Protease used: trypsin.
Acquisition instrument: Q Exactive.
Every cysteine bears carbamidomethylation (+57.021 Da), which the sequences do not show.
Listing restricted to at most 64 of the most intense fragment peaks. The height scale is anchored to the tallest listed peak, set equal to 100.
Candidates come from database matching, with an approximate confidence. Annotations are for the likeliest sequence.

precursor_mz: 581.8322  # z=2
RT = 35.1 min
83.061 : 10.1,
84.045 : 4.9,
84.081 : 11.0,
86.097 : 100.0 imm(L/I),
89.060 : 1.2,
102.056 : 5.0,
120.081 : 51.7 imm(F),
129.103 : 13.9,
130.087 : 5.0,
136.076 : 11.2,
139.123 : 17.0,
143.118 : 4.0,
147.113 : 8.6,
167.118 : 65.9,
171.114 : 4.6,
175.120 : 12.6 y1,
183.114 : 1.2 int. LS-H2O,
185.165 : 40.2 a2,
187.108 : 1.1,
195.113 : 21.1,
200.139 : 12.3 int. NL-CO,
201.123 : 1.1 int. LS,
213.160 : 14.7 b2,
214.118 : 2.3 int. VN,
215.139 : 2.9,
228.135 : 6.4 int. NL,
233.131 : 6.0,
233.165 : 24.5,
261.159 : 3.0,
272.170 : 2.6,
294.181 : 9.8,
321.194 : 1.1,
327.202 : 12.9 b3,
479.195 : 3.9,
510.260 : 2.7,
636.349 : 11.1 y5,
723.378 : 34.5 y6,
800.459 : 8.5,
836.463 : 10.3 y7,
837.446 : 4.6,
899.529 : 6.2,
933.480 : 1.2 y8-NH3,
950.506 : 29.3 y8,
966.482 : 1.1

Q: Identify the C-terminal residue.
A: The residue is arginine (R).

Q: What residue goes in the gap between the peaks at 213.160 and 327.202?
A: Difference 114.042, in line with asparagine (N) (residue mass 114.043).

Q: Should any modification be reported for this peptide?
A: No modification to report.

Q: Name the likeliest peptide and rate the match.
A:
1. LVNLSSINFR, 0.99

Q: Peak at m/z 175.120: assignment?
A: m/z: 175.120 | Ion: y1 | Description: the last residue (R), charge 1+

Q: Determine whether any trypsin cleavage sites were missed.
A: Zero missed sites.

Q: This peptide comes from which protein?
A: Uncharacterized protein (LMXM_07_1150, E9ALD4), residues 2178 to 2187.